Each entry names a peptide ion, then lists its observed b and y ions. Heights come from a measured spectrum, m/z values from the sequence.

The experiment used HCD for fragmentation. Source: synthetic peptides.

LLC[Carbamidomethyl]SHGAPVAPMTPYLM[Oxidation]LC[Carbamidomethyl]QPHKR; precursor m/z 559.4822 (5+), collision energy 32
175.119 30 y1
227.175 21 b2
269.166 8 y4(2+)
303.214 7 y2
370.181 9 b7(2+)
413.211 5 y6(2+)
418.708 19 b8(2+)
468.242 17 b9(2+)
469.753 10 y7(2+)
486.916 55 y11(3+)
503.761 52 b10(2+)
537.326 51 y4
543.271 27 y8(2+)
552.287 29 b11(2+)
599.813 39 y9(2+)
665.384 14 y5
668.318 14 b6
668.331 14 b13(2+)
681.344 30 y10(2+)
729.871 100 y11(2+)
739.356 45 b7
825.415 23 y6
894.441 16 y14(2+)
935.477 21 b9
938.499 18 y7
1006.514 42 b10
1085.534 8 y8
1198.618 4 y9

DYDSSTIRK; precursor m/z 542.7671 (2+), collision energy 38
147.113 5 y1
279.098 34 b2
302.692 3 y5(2+)
303.214 7 y2
346.208 8 y6(2+)
394.124 14 b3
403.722 5 y7(2+)
416.298 8 y3
481.157 2 b4
485.254 4 y8(2+)
517.346 21 y4
604.378 38 y5
691.410 87 y6
806.437 100 y7
969.500 1 y8

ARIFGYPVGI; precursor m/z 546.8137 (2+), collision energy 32
132.102 12 y1
189.123 35 y2
228.146 2 b2
288.192 1 y3
354.695 5 b6(2+)
385.245 17 y4
403.221 10 b7(2+)
488.298 2 b4
545.319 7 b5
548.308 1 y5
708.383 100 b6
805.436 2 b7
904.504 42 b8
961.525 18 b9

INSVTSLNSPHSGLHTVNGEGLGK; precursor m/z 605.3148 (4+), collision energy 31
147.113 9 y1
159.113 6 y3(2+)
204.134 7 y2
228.134 6 b2
315.166 16 b3
374.240 5 y4
501.595 4 y15(3+)
506.265 4 y10(2+)
515.282 2 b5
549.281 3 b16(3+)
560.304 4 y6
568.620 2 y17(3+)
591.317 2 y12(2+)
606.315 100 y18(3+)
634.833 4 y13(2+)
635.326 6 y19(3+)
669.008 8 y20(3+)
674.347 7 y7
702.031 6 y21(3+)
703.363 12 y14(2+)
704.365 3 b14(2+)
751.889 29 y15(2+)
795.405 6 y16(2+)
823.418 6 b16(2+)
852.427 8 y17(2+)
874.463 6 y9
908.969 12 y18(2+)
952.485 4 y19(2+)
1003.008 4 y20(2+)
1011.522 3 y10
1268.659 2 y13

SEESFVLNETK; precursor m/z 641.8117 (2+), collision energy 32
147.113 11 y1
217.082 100 b2
248.160 19 y2
346.124 24 b3
352.203 1 y6(2+)
377.203 9 y3
433.157 8 b4
491.246 40 y4
580.225 2 b5
604.330 68 y5
679.293 2 b6
703.398 57 y6
850.467 37 y7
937.499 57 y8
1035.463 3 b9
1066.542 49 y9

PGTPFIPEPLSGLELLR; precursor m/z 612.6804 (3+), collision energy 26
155.081 1 b2
175.119 1 y1
256.129 2 b3
401.287 1 y3
499.306 29 y9(2+)
500.250 8 b5
530.330 1 y4
612.353 28 y11(2+)
613.334 100 b6
700.435 2 y6
787.467 8 y7
839.430 2 b8
900.551 1 y8
997.604 24 y9

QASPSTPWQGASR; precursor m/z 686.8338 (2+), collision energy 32
175.119 12 y1
200.103 39 b2
262.151 5 y2
287.135 22 b3
333.188 2 y3
352.677 1 y6(2+)
390.210 18 y4
401.204 12 y7(2+)
451.728 6 y8(2+)
471.220 1 b5
518.268 12 y5
543.770 16 y10(2+)
572.267 1 b6
587.286 5 y11(2+)
622.805 1 y12(2+)
669.320 8 b7
801.400 100 y7
902.448 14 y8
989.480 15 y9
1086.533 66 y10
1173.565 31 y11
1244.602 4 y12